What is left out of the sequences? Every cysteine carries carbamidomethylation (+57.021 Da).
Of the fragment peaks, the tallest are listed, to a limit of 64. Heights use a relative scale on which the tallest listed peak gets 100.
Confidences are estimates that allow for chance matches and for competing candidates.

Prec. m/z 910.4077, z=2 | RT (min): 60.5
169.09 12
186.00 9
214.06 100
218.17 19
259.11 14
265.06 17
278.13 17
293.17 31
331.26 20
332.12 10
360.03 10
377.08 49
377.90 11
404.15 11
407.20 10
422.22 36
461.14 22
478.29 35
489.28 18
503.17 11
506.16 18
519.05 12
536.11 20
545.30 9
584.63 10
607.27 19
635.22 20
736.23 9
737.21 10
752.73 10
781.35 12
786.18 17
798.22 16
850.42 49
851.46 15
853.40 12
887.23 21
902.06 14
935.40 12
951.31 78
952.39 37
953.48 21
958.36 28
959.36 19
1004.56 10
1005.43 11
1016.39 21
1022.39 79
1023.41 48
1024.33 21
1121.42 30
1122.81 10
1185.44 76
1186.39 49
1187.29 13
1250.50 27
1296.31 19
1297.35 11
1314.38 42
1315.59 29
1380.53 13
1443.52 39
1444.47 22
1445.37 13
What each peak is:
* 218.17 = y2
* 331.26 = y3
* 478.29 = y4
* 607.27 = y5
* 736.23 = y6
* 850.42 = y7
* 951.31 = y8
* 1022.39 = y9
* 1185.44 = y10
* 1314.38 = y11
* 1443.52 = y12
* 214.06 = b2
* 377.08 = b3
* 506.16 = b4
* 635.22 = b5
* 798.22 = b6
* 461.14 = y4-NH3
* 360.03 = b3-NH3
* 781.35 = b6-NH3
* 186.00 = a2
* 377.90 = b3 M+1
* 851.46 = y7 M+1
* 952.39 = y8 M+1
* 1023.41 = y9 M+1
* 1186.39 = y10 M+1
* 1444.47 = y12 M+1
Assignment: VNYEEYATNEEM[+15.9949]LAK - 99%
PTMs: oxidation on M12 | Formula: C78H118N18O30S | Explained intensity: 59% | Bonds covered: 12 of 14 | Protein: ABC transporter, solute-binding protein (HMPREF0389_00717, D6GPU4) | Residues: 63-77 | Taxon: Filifactor alocis | Measured neutral mass: 1818.801 Da

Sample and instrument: Species: Filifactor alocis. Experimental condition: material: cells; medium: fastidious anaerobe agar; time: 3 days; extract: tryptic digest (PreOmics iST). Protease used: trypsin. Peptides were fragmented with HCD and the spectra were recorded on Orbitrap Fusion. Fragment tolerance: 0.5 m/z.